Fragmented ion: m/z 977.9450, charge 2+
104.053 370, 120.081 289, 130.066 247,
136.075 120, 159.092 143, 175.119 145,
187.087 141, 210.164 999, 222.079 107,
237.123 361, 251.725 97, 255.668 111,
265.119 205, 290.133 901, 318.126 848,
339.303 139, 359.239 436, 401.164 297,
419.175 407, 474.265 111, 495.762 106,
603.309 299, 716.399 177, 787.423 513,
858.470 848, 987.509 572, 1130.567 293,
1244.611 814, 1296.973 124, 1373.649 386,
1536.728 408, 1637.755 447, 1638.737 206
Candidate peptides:
1) MWTYENE[Methyl]EAAIEDALR, 0.90
Calculated mass: 1953.8778 Da
Precursor error: -1.2 ppm
Source protein: Leucine dehydrogenase (yqiT, P54531)
Species: Bacillus subtilis
Measured neutral mass: 1953.875 Da
Assignments: 104.053 -> imm M; 136.075 -> imm Y; 159.092 -> imm W; 175.119 -> y1; 237.123 -> int(TY-CO); 265.119 -> int(TY); 290.133 -> a2; 318.126 -> b2; 359.239 -> y3; 401.164 -> b3-H2O; 419.175 -> b3; 474.265 -> y4; 603.309 -> y5; 716.399 -> y6; 787.423 -> y7; 858.470 -> y8; 987.509 -> y9; 1130.567 -> y10; 1244.611 -> y11; 1373.649 -> y12; 1536.728 -> y13; 1637.755 -> y14

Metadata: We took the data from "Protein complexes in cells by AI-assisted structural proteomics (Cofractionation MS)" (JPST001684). Material from Bacillus subtilis subsp. subtilis str. 168 was analysed. Experimental condition: strain: 168. Proteins were cut into peptides with trypsin. Tandem mass spectra were obtained on Q Exactive.